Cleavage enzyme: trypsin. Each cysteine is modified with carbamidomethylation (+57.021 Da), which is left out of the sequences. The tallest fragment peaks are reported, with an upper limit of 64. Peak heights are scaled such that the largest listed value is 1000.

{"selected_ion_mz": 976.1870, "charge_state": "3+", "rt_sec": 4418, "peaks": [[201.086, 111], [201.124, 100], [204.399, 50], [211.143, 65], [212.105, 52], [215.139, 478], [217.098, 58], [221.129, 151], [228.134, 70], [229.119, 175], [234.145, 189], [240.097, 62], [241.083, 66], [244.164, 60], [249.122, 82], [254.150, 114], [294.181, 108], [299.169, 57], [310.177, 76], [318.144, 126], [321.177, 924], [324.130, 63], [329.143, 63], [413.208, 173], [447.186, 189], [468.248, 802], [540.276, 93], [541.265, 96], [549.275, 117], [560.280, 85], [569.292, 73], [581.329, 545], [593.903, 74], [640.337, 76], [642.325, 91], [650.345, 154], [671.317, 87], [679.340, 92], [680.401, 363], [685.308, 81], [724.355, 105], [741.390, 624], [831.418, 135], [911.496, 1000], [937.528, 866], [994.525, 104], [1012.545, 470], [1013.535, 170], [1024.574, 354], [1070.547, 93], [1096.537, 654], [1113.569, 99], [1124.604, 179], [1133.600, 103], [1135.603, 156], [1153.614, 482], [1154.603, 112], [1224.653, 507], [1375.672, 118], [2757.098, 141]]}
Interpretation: KAEQANVGITFSEITLAESGTVVLFSSK, firm, 99%
Molecular formula: C130H212N32O44
Calculated monoisotopic mass: 2925.5335 Da
Error: +1.9 ppm
Explained intensity: 69%
Backbone bonds with an ion: 15 of 27
Measured neutral mass: 2925.539 Da
Order not fixed by the main ion series: K1-Q4, A5-N6, G8-I9, F11-E13, I14-L16, G20-V22, S27-K28
Fragment matches: 201.086 internal-AE; 201.124 internal-TV; 215.139 internal-IT; 221.129 internal-TF-CO; 229.119 b4++; 234.145 y2; 249.122 internal-TF; 321.177 y3; 329.143 internal-AEQ; 468.248 y4; 581.329 y5; 642.325 b6; 679.340 b13-H2O++; 680.401 y6; 724.355 b7-NH3; 741.390 b7; 911.496 b9; 937.528 y9; 994.525 b10-H2O; 1012.545 b10; 1024.574 y10; 1135.603 y11-H2O; 1153.614 y11; 1224.653 y12; 1375.672 b13